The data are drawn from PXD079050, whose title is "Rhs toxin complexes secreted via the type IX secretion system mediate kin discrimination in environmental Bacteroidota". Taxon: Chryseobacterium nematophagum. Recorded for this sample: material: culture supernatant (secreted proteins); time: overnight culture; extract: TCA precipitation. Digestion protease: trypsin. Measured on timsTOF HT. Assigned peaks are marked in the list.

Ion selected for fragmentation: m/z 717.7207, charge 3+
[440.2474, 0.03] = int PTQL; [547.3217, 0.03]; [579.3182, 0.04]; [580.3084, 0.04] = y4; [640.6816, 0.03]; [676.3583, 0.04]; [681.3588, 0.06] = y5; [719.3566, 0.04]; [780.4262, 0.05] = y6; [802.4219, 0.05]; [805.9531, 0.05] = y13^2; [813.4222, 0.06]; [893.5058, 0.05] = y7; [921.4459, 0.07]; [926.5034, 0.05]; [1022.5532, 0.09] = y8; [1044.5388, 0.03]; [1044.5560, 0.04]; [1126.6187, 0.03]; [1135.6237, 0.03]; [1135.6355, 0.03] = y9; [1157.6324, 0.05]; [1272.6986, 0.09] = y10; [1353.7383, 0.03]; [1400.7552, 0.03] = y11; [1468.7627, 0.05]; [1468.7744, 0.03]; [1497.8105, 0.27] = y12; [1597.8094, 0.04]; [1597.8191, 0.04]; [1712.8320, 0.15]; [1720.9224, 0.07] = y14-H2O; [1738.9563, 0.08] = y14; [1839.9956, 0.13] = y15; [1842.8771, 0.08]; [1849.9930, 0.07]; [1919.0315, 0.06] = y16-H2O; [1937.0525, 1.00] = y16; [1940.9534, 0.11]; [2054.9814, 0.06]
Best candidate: DVPTQLPQHIELVTYLER, 0.99
Modified residues: none
Mass error: +1.4 ppm
Stretches of unproven order: D1-V2, Y15-R18